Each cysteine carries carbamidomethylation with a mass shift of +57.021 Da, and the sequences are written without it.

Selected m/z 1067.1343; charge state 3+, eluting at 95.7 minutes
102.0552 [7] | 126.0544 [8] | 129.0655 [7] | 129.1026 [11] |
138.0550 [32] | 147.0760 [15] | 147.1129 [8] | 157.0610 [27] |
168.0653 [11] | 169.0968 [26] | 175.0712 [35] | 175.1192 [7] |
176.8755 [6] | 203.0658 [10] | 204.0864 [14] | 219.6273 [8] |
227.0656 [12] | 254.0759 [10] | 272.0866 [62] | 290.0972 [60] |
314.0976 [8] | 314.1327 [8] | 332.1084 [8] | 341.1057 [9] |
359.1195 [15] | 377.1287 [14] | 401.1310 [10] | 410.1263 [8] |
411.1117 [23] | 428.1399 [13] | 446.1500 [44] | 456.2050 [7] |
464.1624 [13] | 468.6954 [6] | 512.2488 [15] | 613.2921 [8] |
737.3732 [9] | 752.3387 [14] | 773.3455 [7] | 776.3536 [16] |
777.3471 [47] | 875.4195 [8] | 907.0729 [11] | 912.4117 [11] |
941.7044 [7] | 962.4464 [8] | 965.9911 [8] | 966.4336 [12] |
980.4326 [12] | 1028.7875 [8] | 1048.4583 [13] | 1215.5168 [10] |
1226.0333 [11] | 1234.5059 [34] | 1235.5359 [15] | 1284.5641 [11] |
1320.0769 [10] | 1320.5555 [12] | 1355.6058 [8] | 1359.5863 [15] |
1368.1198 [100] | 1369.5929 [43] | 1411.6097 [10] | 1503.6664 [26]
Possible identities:
- SSDSSPAVENEHPQETPESNNSVYTSFMK at M+1 [strong]
Monoisotopic mass: 3197.3731 Da
Bonds covered: 13 of 28
Measured neutral mass: 3198.381 Da (M+1 peak)
Annotated peaks: 1368.1198 (y24++), 272.0866 (b3-H2O), 290.0972 (b3), 446.1500 (b5-H2O), 175.0712 (b2), 1234.5059 (y21++), 157.0610 (b2-H2O), 1503.6664 (y13), 169.0968 (int. PA), 776.3536 (y6), 147.0760 (a2), 1359.5863 (y24-NH3++), 512.2488 (y4), 359.1195 (b4-H2O), 377.1287 (b4), 752.3387 (y13++), 464.1624 (b5), 1048.4583 (y18++), 1320.5555 (b13-NH3), 129.1026 (y1-H2O), 1226.0333 (y21-NH3++), 1284.5641 (b24-H2O++), 203.0658 (int. SD), 1411.6097 (y25++), 875.4195 (y7), 962.4464 (y8), 613.2921 (y5), 147.1129 (y1), 314.1327 (int. PES), 456.2050 (int. PQET), 102.0552 (imm. E)

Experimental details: Material from Homo sapiens was analysed. Conditions of this sample: strain: primary erythroid progenitor (CFU-E) cells; material: whole cell lysate; clinical group: healthy donor; treatment: unstimulated, growth factor deprived; method: label-free LC-MS/MS, Q Exactive. Note that fragmentation was by HCD.